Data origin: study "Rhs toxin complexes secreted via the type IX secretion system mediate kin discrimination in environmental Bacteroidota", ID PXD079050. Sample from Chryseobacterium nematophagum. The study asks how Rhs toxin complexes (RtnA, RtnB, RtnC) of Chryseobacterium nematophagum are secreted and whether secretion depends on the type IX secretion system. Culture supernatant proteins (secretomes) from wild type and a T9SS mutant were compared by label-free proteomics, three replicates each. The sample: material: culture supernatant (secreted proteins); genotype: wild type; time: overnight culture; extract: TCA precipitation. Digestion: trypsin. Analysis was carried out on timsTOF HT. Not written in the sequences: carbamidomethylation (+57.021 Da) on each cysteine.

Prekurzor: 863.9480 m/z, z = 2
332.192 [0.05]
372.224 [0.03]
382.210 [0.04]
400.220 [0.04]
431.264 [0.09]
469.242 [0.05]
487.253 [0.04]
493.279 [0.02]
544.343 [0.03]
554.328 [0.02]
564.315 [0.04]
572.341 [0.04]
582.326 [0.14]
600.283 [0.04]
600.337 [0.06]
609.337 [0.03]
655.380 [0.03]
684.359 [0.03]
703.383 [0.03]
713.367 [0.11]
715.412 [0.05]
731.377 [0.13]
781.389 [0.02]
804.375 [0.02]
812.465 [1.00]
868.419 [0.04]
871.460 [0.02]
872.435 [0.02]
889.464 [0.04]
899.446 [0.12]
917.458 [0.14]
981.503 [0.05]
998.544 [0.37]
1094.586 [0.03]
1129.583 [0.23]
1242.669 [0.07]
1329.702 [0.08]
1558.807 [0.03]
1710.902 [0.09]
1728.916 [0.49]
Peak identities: y6 781.389, y7 868.419, y8 981.503, y9 1094.586
Sequence: NQYNILLSYTNDIR (confidence 45%); else NQYNLLLSYTNDIR (confidence 45%)
The I/L forms fit the peaks equally well.
Precursor neutral mass: 1725.881 Da